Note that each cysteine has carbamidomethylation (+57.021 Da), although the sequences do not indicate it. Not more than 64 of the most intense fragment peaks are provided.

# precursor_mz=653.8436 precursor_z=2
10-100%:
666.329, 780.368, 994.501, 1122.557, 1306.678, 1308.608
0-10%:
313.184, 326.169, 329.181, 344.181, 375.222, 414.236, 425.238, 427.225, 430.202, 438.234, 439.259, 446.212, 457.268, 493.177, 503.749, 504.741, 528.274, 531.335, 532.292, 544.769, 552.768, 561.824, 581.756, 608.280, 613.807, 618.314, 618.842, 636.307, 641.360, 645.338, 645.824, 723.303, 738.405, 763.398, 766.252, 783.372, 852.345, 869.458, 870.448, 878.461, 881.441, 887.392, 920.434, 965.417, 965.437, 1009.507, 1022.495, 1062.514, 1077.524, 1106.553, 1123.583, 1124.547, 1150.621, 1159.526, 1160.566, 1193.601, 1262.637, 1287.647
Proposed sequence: LAQK(hib)NPMYQK
Chance of being right: 0.90
Competing matches: none found
Modifications: hydroxyisobutyrylation on K4; Error: -1.9 ppm; Bonds covered: 8 of 9; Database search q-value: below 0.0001; Taxon: Mus musculus; Observed mass: 1305.673 Da; Residues the ladder does not order: Y8-Q9
Fragment matches: y3 +YQK = 438.234, y5 +PM = 666.329, y6 +N = 780.368, y7 +K(hib) = 994.501, y8 +Q = 1122.557, y9 +A = 1193.601, b3 +LAQ = 313.184, b5 +K(hib)N = 641.360, b6 +P = 738.405, b7 +M = 869.458, b9 +YQ = 1160.566, precursor-NH3²⁺ = 645.338, precursor = 1306.678, internal AQK(hib) = 414.236, internal AQK(hib)N = 528.274

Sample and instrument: Sample origin: Mus musculus. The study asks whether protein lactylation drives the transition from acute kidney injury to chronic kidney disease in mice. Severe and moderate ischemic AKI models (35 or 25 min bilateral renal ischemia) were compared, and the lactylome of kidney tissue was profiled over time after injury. Experimental condition: material: kidney. Protein cleavage by trypsin. Spectrometer: timsTOF Pro. Charge deconvolution was applied to those fragments whose charge was readable.